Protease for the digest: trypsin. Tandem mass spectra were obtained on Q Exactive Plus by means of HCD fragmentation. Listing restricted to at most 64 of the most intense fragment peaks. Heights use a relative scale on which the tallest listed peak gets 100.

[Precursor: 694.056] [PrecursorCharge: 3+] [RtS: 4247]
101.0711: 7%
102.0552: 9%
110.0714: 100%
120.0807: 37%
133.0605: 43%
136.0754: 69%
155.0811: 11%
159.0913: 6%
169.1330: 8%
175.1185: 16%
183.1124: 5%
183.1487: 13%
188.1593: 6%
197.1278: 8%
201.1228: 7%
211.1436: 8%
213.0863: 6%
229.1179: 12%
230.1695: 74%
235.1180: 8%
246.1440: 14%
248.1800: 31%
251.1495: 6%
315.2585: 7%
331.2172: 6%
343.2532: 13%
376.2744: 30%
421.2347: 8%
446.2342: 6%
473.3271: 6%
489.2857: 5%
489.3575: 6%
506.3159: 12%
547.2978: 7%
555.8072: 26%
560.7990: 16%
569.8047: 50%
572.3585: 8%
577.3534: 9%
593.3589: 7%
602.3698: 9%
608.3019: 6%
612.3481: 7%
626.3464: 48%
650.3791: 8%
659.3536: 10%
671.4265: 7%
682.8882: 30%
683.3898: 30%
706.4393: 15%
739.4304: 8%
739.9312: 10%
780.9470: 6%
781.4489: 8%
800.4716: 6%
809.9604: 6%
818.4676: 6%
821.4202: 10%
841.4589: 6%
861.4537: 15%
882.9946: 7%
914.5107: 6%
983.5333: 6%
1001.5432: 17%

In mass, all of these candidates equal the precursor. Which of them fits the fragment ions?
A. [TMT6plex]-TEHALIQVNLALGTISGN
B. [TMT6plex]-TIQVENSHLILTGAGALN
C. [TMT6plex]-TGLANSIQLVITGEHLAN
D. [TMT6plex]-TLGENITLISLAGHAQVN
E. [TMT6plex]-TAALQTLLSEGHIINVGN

(B)
Number of matched b and y ions: 3 for A, 13 for B, 3 for C, 3 for D and 2 for E.

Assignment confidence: near certain
Identified fragments: 133.0605 is y1; 246.1440 is y2; 331.2172 is b1; 572.3585 is b3; 671.4265 is b4; 800.4716 is b5; 914.5107 is b6; 1001.5432 is b7; 569.8047 is b8^2; 626.3464 is b9^2; 682.8882 is b10^2; 739.4304 is b11^2; 818.4676 is b13^2; 229.1179 is y2-NH3; 983.5333 is b7-H2O; 560.7990 is b8-H2O^2; 780.9470 is b12-H2O^2; 101.0711 is imm. Q; 102.0552 is imm. E; 110.0714 is imm. H; 230.1695 is whole tag; 683.3898 is b10^2 iso1; 739.9312 is b11^2 iso1; 781.4489 is b12-H2O^2 iso1